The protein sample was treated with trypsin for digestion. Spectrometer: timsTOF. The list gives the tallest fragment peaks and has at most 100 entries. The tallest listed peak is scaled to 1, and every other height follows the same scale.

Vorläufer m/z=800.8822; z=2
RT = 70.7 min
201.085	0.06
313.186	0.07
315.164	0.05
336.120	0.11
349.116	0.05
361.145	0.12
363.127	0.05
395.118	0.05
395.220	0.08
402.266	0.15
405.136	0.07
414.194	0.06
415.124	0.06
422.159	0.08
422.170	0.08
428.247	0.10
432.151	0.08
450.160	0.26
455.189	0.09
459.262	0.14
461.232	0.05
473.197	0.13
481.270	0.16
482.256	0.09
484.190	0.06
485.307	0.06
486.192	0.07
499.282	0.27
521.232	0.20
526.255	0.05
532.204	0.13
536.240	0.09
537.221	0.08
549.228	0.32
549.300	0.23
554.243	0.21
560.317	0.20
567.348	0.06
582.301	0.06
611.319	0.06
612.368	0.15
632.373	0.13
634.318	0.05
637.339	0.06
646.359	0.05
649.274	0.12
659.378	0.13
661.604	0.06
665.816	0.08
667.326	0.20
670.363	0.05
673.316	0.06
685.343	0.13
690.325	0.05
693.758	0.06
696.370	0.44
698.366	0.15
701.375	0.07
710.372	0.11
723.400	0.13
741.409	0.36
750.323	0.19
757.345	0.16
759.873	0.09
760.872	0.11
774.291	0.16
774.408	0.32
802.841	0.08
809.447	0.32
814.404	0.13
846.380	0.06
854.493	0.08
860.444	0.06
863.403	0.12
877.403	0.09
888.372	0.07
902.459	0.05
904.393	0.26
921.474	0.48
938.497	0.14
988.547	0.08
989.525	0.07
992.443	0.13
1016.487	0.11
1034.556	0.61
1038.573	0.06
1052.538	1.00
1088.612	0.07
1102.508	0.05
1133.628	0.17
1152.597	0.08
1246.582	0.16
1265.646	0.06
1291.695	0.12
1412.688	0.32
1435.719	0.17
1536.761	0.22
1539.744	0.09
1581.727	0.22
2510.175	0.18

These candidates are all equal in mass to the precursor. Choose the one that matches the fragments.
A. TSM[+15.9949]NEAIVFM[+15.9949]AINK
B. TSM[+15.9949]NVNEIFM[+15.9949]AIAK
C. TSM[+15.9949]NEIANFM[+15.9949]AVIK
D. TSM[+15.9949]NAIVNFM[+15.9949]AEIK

B, peptide TSM[+15.9949]NVNEIFM[+15.9949]AIAK. The matched b and y ions number 4 for A, 11 for B, 4 for C and 4 for D.

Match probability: 99%
Marked peaks: b3 336.120; SM[+15.9949]N internal 349.116; y4 402.266; a4 422.170; b4-H2O 432.151; b4 450.160; y8-NH3++ 461.232; y5-CH4SO 485.307; a5 521.232; b5-NH3 532.204; b5 549.228; y5 549.300; y6-CH4SO 632.373; y6 696.370; b7-H2O 774.291; y7 809.447; b8-NH3 888.372; y8-NH3 921.474; y8 938.497; y9 1052.538; y11 1265.646; y12 1412.688; y13-CH4SO 1435.719